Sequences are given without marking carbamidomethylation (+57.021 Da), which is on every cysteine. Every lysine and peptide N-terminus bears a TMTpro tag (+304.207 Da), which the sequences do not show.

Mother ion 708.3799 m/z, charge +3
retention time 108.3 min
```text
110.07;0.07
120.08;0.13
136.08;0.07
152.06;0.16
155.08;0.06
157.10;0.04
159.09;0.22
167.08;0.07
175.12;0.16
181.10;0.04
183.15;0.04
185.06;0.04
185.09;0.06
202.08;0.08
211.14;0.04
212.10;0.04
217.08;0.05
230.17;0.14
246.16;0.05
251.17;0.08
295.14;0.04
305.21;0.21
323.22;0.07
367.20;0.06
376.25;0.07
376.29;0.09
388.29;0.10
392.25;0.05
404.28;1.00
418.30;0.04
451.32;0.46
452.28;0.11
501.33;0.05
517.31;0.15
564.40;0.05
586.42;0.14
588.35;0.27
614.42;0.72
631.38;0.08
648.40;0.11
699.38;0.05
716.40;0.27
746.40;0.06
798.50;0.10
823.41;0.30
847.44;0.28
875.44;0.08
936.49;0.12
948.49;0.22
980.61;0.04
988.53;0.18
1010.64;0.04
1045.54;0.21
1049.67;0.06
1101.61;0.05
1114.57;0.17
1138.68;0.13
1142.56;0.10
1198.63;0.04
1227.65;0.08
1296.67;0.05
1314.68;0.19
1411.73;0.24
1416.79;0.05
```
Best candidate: VPLPSLS(+79.97)PTMQAGTIAR (very strong)
PTMs: phosphorylation on S7 | Molecular formula: C84[13C]7H157N22[15N]2O29PS | Theoretical neutral mass: 2122.1182 Da | Error: -0.2 ppm | Share of listed intensity explained: 57% | Cleavages seen: 12 of 16 | Organism: Mus musculus
Assigned peaks:
m/z 157.10: internal PS-CO
m/z 167.08: internal PS-H2O
m/z 175.12: y1+
m/z 183.15: internal PL-CO
m/z 185.09: internal PS
m/z 211.14: internal PL
m/z 246.16: y2+
m/z 305.21: intact tag
m/z 376.29: a1+
m/z 404.28: b1+
m/z 501.33: b2+
m/z 517.31: y5+
m/z 586.42: a3+
m/z 588.35: y6+
m/z 614.42: b3+
m/z 699.38: y7-NH3+
m/z 716.40: y7+
m/z 798.50: b5+
m/z 847.44: y8+
m/z 948.49: y9+
m/z 980.61: b7-H3PO4+
m/z 1045.54: y10+
m/z 1114.57: y11-H3PO4+
m/z 1227.65: y12-H3PO4+
m/z 1314.68: y13-H3PO4+
m/z 1411.73: y14-H3PO4+

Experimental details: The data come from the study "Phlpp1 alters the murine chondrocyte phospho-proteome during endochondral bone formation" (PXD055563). The sample is from Mus musculus. Experimental condition: material: chondrocytes; extract: phosphopeptide enriched (Fe-NTA); fraction: 09. The protein sample was treated with trypsin for digestion. Spectra from Orbitrap Fusion Lumos.